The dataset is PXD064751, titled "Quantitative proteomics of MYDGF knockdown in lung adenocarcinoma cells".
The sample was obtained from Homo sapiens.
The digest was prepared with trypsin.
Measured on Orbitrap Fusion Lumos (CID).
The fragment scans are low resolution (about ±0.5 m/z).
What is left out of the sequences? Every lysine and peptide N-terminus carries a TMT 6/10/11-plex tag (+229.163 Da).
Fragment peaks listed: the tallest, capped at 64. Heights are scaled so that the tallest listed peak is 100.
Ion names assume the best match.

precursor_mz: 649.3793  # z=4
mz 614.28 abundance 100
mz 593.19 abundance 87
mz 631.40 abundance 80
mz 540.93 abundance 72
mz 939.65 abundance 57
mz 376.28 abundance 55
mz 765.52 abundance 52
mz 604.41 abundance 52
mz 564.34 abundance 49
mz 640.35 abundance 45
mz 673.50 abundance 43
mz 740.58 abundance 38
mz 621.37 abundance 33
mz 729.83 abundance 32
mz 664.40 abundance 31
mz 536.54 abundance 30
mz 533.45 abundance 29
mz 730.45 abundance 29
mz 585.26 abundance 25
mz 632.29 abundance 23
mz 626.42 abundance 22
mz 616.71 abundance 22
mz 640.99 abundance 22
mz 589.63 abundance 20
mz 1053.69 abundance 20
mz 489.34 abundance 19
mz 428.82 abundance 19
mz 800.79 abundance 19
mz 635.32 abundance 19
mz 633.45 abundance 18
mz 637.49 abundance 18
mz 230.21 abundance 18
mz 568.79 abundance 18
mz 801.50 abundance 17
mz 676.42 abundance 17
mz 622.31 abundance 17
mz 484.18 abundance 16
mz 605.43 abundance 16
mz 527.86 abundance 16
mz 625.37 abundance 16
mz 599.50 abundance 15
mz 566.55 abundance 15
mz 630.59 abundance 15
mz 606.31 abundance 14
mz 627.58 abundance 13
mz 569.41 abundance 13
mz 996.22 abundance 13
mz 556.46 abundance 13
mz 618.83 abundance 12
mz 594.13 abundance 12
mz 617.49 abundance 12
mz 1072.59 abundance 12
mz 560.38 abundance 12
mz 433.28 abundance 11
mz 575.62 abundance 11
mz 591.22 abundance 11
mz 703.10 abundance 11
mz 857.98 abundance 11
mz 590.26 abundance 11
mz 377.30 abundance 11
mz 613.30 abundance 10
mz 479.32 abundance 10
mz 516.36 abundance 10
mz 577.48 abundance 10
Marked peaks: y(1) = 376.28; y(2) = 489.34; y(3) = 604.41; y(7)^2 = 533.45; y(9)^2 = 625.37; b(5) = 730.45; b(10)^2 = 673.50; b(11)^2 = 729.83; b(12)^2 = 765.52; b(14)^2 = 857.98; b(15)^2 = 939.65; b(16)^2 = 996.22; b(17)^2 = 1053.69; b(10)-H2O^2 = 664.40; y(1)+i = 377.30; y(3)+i = 605.43
Top candidate: VDQGTLFELILAANYLDIK
Probability: 90%
Intensity explained: 30%
Bond coverage: 9 of 18
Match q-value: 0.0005
Source protein: S-phase kinase-associated protein 1 (SKP1, P63208)
Protein's organism: Homo sapiens